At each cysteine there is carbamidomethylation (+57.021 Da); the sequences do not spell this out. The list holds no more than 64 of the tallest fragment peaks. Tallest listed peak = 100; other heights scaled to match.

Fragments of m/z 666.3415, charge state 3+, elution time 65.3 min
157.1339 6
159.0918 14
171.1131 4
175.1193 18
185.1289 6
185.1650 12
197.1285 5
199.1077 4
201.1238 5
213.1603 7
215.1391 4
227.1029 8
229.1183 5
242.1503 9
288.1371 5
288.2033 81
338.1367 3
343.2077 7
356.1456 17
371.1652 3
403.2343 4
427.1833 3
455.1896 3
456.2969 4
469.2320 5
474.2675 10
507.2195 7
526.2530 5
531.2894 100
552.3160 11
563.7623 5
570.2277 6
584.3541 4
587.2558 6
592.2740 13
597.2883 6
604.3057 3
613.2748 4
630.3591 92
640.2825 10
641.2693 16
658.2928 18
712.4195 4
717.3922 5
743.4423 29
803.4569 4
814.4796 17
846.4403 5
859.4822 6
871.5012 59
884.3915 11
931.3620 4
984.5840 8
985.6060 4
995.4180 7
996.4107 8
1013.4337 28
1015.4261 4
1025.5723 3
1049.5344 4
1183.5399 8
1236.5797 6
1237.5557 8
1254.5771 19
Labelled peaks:
157.1339: internal AI-CO
159.0918: imm(W)
171.1131: internal IG
175.1193: y_1
185.1289: internal AI
185.1650: internal IV-CO
199.1077: internal PE-CO
201.1238: internal DL-CO
213.1603: internal IV
227.1029: internal PE
229.1183: internal DL
242.1503: internal IGA
288.1371: b_2
288.2033: y_2
338.1367: internal PEE-H2O
356.1456: internal PEE
403.2343: y_3
427.1833: internal APEE
469.2320: internal PEEI
474.2675: y_4
526.2530: internal PEEIG
531.2894: y_5
570.2277: b_6-NH3
587.2558: b_6
597.2883: internal PEEIGA
630.3591: y_6
640.2825: b_7-H2O
641.2693: b_7-NH3
658.2928: b_7
743.4423: y_7
814.4796: y_8
846.4403: y_18-H2O^2
871.5012: y_9
884.3915: b_9
984.5840: y_10
995.4180: b_10-H2O
996.4107: b_10-NH3
1013.4337: b_10
1183.5399: b_12
1237.5557: b_13-NH3
1254.5771: b_13
Suggested sequence: WTGAGNAPEEIGAIVGADLR, 0.99
Mods: none
Cleavages seen: 14 of 19
Protein's organism: Photorhabdus laumondii
Neutral mass: 1996.003 Da

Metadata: Species of origin: Photorhabdus laumondii. The protease here was trypsin. The data come from Q Exactive.